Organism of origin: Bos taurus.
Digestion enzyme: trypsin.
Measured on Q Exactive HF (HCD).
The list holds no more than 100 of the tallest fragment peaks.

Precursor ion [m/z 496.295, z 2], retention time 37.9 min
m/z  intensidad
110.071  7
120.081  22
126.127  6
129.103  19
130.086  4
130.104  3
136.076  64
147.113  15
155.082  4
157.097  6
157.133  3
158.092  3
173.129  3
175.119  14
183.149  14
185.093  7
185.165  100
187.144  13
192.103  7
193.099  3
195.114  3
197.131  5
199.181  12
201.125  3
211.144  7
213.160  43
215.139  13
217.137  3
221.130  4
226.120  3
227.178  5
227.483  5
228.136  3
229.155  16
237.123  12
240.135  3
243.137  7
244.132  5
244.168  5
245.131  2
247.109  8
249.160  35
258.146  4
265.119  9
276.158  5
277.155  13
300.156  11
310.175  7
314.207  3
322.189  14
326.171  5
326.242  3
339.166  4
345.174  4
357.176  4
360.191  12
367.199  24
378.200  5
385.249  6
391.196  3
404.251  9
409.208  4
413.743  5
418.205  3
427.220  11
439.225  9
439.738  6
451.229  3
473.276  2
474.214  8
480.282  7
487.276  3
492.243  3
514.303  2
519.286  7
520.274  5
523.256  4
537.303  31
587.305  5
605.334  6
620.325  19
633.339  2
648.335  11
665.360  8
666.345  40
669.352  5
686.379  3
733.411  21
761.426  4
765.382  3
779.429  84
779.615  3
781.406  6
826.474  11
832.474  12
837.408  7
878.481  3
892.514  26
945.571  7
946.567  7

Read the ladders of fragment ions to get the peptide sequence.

The precursor's neutral mass is 990.575 Da, given m/z 496.295 and charge 2+.

y ions, from the C-terminus, starting at water plus a proton (19.018):
y1 147.113: +128.095 = K
y2 310.175: +163.062 = Y
y3 367.199: +57.024 = G
y4 480.282: +113.083 = L/I
y5 537.303: +57.021 = G
y6 666.345: +129.042 = E
y7 779.429: +113.084 = L/I
y8 892.514: +113.085 = L/I
Step from the last y ion to MH+: 99.07 = V

b series from the N-terminal end, starting value H+ (1.007):
b2 213.160: +212.153 = perhaps L/I + V (order unknown)
b3 326.242: +113.082 = L/I

The peptide in the match is VLLEGLGYK, at 990.575 Da by calculation. Caveat: nothing in these steps tells L from I.

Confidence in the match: very high, 99%
Fragment assignments: 185.165 a2; 779.429 y7; 136.076 imm. Y; 213.160 b2; 666.345 y6; 537.303 y5; 892.514 y8; 367.199 y3; 129.103 y1-H2O; 147.113 y1; 300.156 internal LEG; 648.335 y6-H2O; 310.175 y2; 480.282 y4; 520.274 y5-NH3; 357.176 internal EGLG; 761.426 y7-H2O; 130.086 y1-NH3; 228.136 internal GLG; 391.196 internal GLGY; 326.242 b3; 130.104 y1-H2O 13C
Probably mixed in: YLYTLVITDKEK [z=3] - 276.158 y2; 277.155 b2; 404.251 y3; 620.325 y5; 733.411 y6; 832.474 y7